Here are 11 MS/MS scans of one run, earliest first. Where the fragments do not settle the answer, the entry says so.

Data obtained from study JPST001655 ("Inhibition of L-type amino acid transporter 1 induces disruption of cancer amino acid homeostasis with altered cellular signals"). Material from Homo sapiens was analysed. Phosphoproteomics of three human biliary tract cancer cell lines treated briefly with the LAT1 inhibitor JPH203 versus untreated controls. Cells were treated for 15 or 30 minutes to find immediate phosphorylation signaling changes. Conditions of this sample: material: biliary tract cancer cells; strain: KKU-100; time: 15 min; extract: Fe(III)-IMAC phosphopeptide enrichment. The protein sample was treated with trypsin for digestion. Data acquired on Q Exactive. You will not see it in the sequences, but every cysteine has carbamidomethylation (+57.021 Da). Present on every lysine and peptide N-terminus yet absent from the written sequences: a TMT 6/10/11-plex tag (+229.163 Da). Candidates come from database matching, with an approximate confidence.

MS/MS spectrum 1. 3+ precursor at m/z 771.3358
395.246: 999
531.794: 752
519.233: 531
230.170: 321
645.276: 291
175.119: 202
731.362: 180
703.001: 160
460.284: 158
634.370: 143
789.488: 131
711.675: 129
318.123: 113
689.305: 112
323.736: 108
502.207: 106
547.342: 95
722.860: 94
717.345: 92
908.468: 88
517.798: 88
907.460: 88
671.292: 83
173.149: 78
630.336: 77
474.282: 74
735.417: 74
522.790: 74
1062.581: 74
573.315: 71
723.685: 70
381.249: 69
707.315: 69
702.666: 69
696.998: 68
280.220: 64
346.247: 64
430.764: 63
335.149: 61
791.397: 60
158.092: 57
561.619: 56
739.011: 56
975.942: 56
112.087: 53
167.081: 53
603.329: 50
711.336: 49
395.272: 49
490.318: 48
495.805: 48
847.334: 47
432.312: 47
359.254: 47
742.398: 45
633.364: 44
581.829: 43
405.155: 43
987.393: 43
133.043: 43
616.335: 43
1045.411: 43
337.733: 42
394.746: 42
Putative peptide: KSDASDM(ox)NS(ph)DTSPSCR [50%]; or KSDASDM(ox)NSDTS(ph)PSCR [45%]; or KSDASDM(ox)NSDT(ph)SPSCR [5%]
Matched peaks (first sequence): 112.087 [immonium R-NH3], 133.043 [immonium C(cam)], 158.092 [y1-NH3], 175.119 [y1], 230.170 [cleaved tag], 318.123 [y2-NH3], 335.149 [y2], 337.733 [b2++], 395.246 [b3++], 405.155 [y3-NH3], 430.764 [b4++], 474.282 [b5++], 502.207 [y4-NH3], 519.233 [y4], 522.790 [b6-H2O++], 531.794 [b6++], 689.305 [y6-H2O], 707.315 [y6], 789.488 [b3], 1062.581 [b6]

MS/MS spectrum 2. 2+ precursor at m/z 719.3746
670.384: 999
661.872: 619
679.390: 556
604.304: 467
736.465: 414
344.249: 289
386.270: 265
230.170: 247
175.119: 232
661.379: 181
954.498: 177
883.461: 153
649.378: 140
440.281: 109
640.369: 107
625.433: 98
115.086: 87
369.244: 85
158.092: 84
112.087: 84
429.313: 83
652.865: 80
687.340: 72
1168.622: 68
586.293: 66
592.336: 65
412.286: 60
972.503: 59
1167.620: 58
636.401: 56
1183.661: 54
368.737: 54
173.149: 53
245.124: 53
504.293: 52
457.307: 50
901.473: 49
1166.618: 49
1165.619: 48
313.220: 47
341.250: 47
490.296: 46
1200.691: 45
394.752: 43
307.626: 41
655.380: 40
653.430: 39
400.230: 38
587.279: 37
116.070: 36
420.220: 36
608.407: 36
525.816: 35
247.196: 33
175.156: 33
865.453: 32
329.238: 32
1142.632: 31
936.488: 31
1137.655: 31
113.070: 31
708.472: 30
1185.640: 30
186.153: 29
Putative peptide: RAPVT(ph)PSSASR [99%]
Formula: C54[13C]4H102N18[15N]O21P
Matched peaks: 112.087 [immonium R-NH3], 158.092 [y1-NH3], 175.119 [y1], 230.170 [cleaved tag], 245.124 [y2-NH3], 368.737 [b5-H3PO4++], 386.270 [b1], 420.220 [y4], 429.313 [a2], 440.281 [b2-NH3], 457.307 [b2], 504.293 [b8-H3PO4++], 586.293 [y6-H2O], 587.279 [y6-NH3], 604.304 [y6], 625.433 [a4], 636.401 [b4-NH3], 653.430 [b4], 670.384 [parent-H3PO4++], 687.340 [y7-H3PO4], 736.465 [b5-H3PO4], 883.461 [y9-H3PO4], 954.498 [y10-H3PO4]

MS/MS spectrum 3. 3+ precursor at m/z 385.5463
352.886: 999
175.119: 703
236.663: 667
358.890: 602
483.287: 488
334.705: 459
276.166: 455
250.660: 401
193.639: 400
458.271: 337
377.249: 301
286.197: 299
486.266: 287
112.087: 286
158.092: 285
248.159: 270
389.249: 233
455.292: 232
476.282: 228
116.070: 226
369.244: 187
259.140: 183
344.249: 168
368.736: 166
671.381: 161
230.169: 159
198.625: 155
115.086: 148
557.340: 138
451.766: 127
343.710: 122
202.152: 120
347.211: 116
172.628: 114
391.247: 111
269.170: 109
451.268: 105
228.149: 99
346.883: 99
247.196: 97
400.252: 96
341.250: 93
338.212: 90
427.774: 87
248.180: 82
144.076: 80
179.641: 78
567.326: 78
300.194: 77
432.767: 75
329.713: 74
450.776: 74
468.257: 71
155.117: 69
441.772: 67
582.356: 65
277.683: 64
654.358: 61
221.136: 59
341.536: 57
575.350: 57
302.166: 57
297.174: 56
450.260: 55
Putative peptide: RNVS(ph)LTR [99%]
Formula: C42[13C]4H85N15[15N]O16P
Matched peaks: 112.087 [immonium R-NH3], 158.092 [y1-NH3], 175.119 [y1], 193.639 [b1++], 230.169 [cleaved tag], 250.660 [b2++], 259.140 [y2-NH3], 276.166 [y2], 300.194 [b3++], 334.705 [b4-H3PO4++], 352.886 [parent-H3PO4+++], 389.249 [y3], 391.247 [b5-H3PO4++], 441.772 [b6-H3PO4++], 458.271 [y4-H3PO4], 483.287 [b2-NH3], 557.340 [y5-H3PO4], 582.356 [b3-NH3], 671.381 [y6-H3PO4]

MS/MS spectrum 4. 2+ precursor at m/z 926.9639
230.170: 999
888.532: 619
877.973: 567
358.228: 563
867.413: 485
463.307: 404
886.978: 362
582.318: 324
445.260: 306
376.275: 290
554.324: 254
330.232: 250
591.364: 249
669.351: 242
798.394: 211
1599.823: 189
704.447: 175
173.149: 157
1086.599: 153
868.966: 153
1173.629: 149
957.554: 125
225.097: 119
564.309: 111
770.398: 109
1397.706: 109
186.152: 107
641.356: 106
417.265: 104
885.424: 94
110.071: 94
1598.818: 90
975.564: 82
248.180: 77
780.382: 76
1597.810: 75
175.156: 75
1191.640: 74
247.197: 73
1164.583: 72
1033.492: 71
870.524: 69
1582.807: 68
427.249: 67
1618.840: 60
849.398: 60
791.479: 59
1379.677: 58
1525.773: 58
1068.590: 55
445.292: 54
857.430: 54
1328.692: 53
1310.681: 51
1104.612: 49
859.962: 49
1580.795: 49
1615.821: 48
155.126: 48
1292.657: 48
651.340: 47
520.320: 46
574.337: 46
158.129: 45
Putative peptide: QSHSES(ph)PSLQSK [98%]
Formula: C69[13C]8H128N19[15N]2O29P
Matched peaks: 110.071 [immonium H], 225.097 [int SH], 230.170 [cleaved tag], 330.232 [a1], 358.228 [b1], 376.275 [y1], 417.265 [a2], 427.249 [b2-H2O], 445.260 [b2], 445.292 [y2-H2O], 463.307 [y2], 554.324 [a3], 564.309 [b3-H2O], 574.337 [y3-NH3], 582.318 [b3], 591.364 [y3], 641.356 [a4], 651.340 [b4-H2O], 669.351 [b4], 704.447 [y4], 770.398 [a5], 780.382 [b5-H2O], 791.479 [y5], 798.394 [b5], 867.413 [b6-H3PO4], 870.524 [y6-H2O], 877.973 [parent-H3PO4++], 888.532 [y6], 957.554 [y7-H3PO4], 1086.599 [y8-H3PO4], 1164.583 [b9-H3PO4], 1173.629 [y9-H3PO4], 1310.681 [y10-H3PO4], 1379.677 [b11-H3PO4], 1397.706 [y11-H3PO4]

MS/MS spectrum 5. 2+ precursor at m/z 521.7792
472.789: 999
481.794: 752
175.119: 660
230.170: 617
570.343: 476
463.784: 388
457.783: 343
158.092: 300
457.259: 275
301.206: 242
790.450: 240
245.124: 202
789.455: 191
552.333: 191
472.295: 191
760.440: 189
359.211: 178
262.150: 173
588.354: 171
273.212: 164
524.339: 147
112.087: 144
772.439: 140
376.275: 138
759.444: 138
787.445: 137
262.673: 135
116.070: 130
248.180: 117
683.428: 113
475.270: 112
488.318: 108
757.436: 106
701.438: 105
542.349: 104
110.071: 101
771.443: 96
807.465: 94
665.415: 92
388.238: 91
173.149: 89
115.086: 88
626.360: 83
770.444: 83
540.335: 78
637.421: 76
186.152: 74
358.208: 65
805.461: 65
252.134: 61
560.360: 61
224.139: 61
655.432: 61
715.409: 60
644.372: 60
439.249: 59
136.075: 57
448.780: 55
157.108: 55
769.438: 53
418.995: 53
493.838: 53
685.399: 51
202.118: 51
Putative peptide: ASS(ph)LLSR [98%]
Formula: C38[13C]4H77N11[15N]O16P
Matched peaks: 112.087 [immonium R-NH3], 157.108 [y1-H2O], 158.092 [y1-NH3], 175.119 [y1], 230.170 [cleaved tag], 245.124 [y2-NH3], 262.150 [y2], 273.212 [a1], 301.206 [b1], 358.208 [y3-NH3], 388.238 [b2], 457.259 [b3-H3PO4], 472.789 [parent-H3PO4++], 488.318 [y4], 570.343 [b4-H3PO4], 644.372 [y6-H3PO4], 683.428 [b5-H3PO4]

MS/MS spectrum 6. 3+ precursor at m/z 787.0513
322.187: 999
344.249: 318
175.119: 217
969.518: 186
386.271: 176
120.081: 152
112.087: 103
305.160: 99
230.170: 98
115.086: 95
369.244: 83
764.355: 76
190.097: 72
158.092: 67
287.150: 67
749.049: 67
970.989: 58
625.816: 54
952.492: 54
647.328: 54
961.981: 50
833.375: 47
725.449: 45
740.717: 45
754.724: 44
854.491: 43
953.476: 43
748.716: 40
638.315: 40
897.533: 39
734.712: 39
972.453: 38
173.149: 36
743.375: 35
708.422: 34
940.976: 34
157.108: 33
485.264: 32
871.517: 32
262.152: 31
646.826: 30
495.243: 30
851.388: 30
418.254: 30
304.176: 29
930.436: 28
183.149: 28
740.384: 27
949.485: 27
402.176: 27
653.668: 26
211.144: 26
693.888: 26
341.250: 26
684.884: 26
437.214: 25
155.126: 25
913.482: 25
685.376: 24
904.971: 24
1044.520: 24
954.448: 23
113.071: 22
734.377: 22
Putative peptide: RPLEEDFRRS(ph)PTEDFR [98%]
Formula: C96[13C]4H157N29[15N]O34P
Matched peaks: 112.087 [immonium R-NH3], 120.081 [immonium F], 157.108 [y1-H2O], 158.092 [y1-NH3], 175.119 [y1], 183.149 [int PL-CO], 211.144 [int PL], 230.170 [cleaved tag], 304.176 [y2-H2O], 305.160 [y2-NH3], 322.187 [y2], 386.271 [b1], 437.214 [y3], 485.264 [b6++], 495.243 [y8-H3PO4++], 646.826 [y10-H3PO4++], 708.422 [b4-NH3], 725.449 [b4], 764.355 [y6], 833.375 [y7-H3PO4], 854.491 [b5], 952.492 [b6-NH3], 969.518 [b6]

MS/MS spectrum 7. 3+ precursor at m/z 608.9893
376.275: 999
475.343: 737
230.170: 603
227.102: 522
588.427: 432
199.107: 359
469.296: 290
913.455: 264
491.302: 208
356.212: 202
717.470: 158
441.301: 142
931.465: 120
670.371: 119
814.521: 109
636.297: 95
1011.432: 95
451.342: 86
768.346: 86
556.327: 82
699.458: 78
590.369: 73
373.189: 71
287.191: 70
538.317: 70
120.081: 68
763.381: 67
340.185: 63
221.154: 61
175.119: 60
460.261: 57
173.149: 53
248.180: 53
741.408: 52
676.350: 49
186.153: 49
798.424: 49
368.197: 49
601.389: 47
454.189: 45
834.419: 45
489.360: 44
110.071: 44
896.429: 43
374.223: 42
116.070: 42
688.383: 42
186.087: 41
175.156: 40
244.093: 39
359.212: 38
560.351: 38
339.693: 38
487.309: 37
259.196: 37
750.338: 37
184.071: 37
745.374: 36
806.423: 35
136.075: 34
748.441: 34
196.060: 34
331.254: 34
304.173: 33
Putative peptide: GS(ph)LSNAGDPEIVK [90%]; or GSLS(ph)NAGDPEIVK [10%]
Formula: C70[13C]8H132N17[15N]2O28P
Matched peaks (first sequence): 186.087 [int NA], 199.107 [int PE-CO], 227.102 [int PE], 230.170 [cleaved tag], 244.093 [int AGD], 259.196 [a1], 287.191 [b1], 340.185 [int PEI], 356.212 [b2-H3PO4], 376.275 [y1], 454.189 [b2], 469.296 [b3-H3PO4], 475.343 [y2], 556.327 [b4-H3PO4], 588.427 [y3], 636.297 [b4-H2O], 670.371 [b5-H3PO4], 699.458 [y4-H2O], 717.470 [y4], 741.408 [b6-H3PO4], 750.338 [b5-H2O], 768.346 [b5], 798.424 [b7-H3PO4], 814.521 [y5], 913.455 [b8-H3PO4], 1011.432 [b8]

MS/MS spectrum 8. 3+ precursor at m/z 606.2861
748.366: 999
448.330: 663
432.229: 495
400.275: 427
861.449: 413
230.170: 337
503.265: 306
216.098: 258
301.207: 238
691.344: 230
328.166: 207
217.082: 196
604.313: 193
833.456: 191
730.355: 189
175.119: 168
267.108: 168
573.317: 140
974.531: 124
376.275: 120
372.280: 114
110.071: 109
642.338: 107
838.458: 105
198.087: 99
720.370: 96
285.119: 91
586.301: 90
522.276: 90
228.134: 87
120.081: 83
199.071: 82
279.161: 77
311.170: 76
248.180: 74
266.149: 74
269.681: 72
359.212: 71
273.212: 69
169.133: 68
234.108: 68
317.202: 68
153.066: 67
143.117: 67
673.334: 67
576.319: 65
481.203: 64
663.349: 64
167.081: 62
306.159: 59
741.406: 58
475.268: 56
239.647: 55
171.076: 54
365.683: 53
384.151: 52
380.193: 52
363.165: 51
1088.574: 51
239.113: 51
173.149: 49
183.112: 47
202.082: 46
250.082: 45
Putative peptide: SDATSGILNS(ph)TNIQS [45%]; or SDATSGILNST(ph)NIQS [40%]
Matched peaks (first sequence): 216.098 [y2-H2O], 217.082 [y2-NH3], 228.134 [int LN], 230.170 [cleaved tag], 234.108 [y2], 317.202 [b1], 432.229 [b2], 475.268 [a3], 503.265 [b3], 576.319 [a4], 586.301 [b4-H2O], 604.313 [b4], 663.349 [a5], 673.334 [b5-H2O], 691.344 [b5], 720.370 [a6], 730.355 [b6-H2O], 748.366 [b6], 833.456 [a7], 861.449 [b7], 974.531 [b8], 1088.574 [b9]

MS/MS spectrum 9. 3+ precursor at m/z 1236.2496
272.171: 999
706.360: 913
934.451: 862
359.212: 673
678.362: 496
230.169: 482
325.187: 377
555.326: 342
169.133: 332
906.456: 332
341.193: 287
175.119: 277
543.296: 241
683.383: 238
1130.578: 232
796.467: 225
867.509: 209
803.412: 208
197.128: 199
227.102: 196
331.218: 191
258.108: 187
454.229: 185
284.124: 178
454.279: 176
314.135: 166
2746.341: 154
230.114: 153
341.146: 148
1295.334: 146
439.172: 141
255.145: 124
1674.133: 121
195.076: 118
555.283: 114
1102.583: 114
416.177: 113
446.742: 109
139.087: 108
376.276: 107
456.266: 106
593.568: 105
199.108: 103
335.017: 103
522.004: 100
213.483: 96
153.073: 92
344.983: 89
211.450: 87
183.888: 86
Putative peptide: EPSYPMPVQETQAPESPGENSEQALQTLS(ph)PR [90%]
Formula: C152[13C]4H246N40[15N]O59PS
Matched peaks: 169.133 [int PV-CO], 175.119 [y1], 197.128 [int PV], 199.108 [int PE-CO], 227.102 [int PE], 230.114 [int TQ], 230.169 [cleaved tag], 255.145 [y2-NH3], 258.108 [int QE], 272.171 [y2], 284.124 [int PGE], 314.135 [int PES], 325.187 [int PVQ], 331.218 [a1], 341.193 [y3-H3PO4], 359.212 [b1], 416.177 [int SEQA], 439.172 [y3], 454.229 [int PVQE], 454.279 [y4-H3PO4], 456.266 [b2], 543.296 [b3], 555.326 [y5-H3PO4], 678.362 [a4], 683.383 [y6-H3PO4], 706.360 [b4], 796.467 [y7-H3PO4], 803.412 [b5], 867.509 [y8-H3PO4], 906.456 [a6], 934.451 [b6], 1102.583 [a8], 1130.578 [b8]

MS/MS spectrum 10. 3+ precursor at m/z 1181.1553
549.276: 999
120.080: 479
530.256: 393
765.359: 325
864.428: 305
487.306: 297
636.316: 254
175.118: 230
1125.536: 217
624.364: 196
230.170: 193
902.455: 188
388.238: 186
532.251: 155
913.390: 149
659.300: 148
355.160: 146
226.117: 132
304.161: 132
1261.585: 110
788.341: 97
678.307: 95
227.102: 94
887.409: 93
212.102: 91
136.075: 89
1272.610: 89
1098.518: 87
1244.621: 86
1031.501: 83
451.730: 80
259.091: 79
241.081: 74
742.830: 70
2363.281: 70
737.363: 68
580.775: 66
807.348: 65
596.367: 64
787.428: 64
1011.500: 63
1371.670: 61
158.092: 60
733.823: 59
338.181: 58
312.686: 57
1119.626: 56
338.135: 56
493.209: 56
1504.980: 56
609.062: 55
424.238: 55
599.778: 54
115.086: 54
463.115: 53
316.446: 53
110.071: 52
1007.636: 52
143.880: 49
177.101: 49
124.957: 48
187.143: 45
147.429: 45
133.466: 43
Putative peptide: SAVHYDEES(ph)GS(ph)EEETLQYFSTVDPNYR [30%]; or SAVHYDEES(ph)GSEEET(ph)LQYFSTVDPNYR [30%]; or SAVHYDEESGS(ph)EEET(ph)LQYFSTVDPNYR [30%]
Matched peaks (first sequence): 110.071 [immonium H], 120.080 [immonium F], 136.075 [immonium Y], 158.092 [y1-NH3], 175.118 [y1], 212.102 [int PN], 230.170 [cleaved tag], 241.081 [int EE-H2O], 259.091 [int EE], 312.686 [b4++], 338.181 [y2], 388.238 [b2], 451.730 [b6++], 487.306 [b3], 532.251 [y4-NH3], 549.276 [y4], 580.775 [b8++], 596.367 [a4], 624.364 [b4], 787.428 [b5], 902.455 [b6], 1031.501 [b7], 1098.518 [y9], 1261.585 [y10]

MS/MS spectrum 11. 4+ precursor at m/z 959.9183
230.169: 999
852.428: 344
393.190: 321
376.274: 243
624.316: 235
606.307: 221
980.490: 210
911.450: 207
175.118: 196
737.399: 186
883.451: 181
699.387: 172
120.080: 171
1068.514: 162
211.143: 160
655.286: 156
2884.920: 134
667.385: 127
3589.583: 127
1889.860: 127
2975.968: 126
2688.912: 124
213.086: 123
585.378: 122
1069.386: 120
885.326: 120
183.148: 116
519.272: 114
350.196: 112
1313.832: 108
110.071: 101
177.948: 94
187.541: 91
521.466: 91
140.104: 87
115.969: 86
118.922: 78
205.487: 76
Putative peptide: GYSSLDQSPDEKPLVALDT(ph)DS(ph)DDDFDMSR [55%]; or GYSSLDQS(ph)PDEKPLVALDTDS(ph)DDDFDMSR [35%]
Matched peaks (first sequence): 120.080 [immonium F], 175.118 [y1], 230.169 [cleaved tag], 393.190 [y3], 519.272 [b3-H2O], 606.307 [b4-H2O], 624.316 [b4], 655.286 [y5], 699.387 [int PDEK], 737.399 [b5], 852.428 [b6], 883.451 [b12++], 980.490 [b7], 1069.386 [y9-H3PO4]